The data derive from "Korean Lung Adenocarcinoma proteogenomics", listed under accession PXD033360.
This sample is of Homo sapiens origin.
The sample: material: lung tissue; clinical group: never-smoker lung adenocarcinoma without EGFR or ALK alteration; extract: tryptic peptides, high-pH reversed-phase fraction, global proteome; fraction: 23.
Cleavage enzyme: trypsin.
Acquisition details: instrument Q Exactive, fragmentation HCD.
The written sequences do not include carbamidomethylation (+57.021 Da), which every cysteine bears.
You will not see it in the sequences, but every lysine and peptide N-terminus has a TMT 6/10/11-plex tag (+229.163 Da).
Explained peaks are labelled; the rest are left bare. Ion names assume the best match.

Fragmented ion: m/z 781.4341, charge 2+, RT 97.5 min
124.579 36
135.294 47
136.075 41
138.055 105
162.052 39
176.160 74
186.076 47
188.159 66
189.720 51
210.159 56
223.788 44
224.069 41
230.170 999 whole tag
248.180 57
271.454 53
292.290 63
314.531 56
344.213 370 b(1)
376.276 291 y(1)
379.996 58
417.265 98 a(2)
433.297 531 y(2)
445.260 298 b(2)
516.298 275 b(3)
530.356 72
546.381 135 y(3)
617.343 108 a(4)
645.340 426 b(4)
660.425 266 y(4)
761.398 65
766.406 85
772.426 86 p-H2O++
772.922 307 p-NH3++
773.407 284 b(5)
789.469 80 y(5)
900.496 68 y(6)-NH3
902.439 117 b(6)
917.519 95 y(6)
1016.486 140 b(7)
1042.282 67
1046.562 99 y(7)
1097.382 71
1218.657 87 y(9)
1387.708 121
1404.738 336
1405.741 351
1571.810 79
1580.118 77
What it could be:
1. NTAEQENLGK (confidence 0.99)
PTMs: only the fixed ones
Formula: C60[13C]8H114N16[15N]2O23
Calculated mass: 1560.8513 Da
From protein: Intraflagellar transport protein 81 homolog (IFT81, Q8WYA0)
Taxon: Homo sapiens
Observed mass: 1560.854 Da
Residues whose order the peaks leave open: none